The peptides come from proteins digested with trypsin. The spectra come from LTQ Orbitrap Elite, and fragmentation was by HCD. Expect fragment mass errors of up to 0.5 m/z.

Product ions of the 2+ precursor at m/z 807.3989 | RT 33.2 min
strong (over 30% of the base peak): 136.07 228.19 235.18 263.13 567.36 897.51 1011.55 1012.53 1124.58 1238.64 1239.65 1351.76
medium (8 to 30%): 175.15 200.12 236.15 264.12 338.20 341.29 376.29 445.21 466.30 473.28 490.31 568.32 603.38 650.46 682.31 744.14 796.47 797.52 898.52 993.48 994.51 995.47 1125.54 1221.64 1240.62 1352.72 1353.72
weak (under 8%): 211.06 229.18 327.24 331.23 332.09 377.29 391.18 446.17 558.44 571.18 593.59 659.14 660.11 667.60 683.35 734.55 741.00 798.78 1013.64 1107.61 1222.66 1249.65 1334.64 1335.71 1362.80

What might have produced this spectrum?
YVLNLNTNDTQYR
Reliability: 0.99

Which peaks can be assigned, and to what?
235.18 a2, 1011.55 y8, 263.13 b2, 1238.64 y10, 1012.53 y8 13C, 897.51 y7, 567.36 y4, 1239.65 y10 13C, 1124.58 y9, 1351.76 y11, 1352.72 y11 13C, 1125.54 y9 13C, 994.51 y8-NH3, 796.47 y6, 898.52 y7 13C, 995.47 y8-NH3 13C, 376.29 b3, 490.31 b4, 568.32 y4 13C, 175.15 y1, 603.38 b5, 1221.64 y10-NH3, 473.28 b4-NH3, 682.31 y5, 338.20 y2, 466.30 y3, 993.48 y8-H2O, 797.52 y6 13C, 1222.66 y10-NH3 13C, 1334.64 y11-NH3, 1107.61 y9-NH3

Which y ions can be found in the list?
y1, y2, y3, y4, y5, y6, y7, y8, y9, y10 and y11.

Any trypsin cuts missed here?
No site was missed.

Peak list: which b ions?
b2, b3, b4 and b5.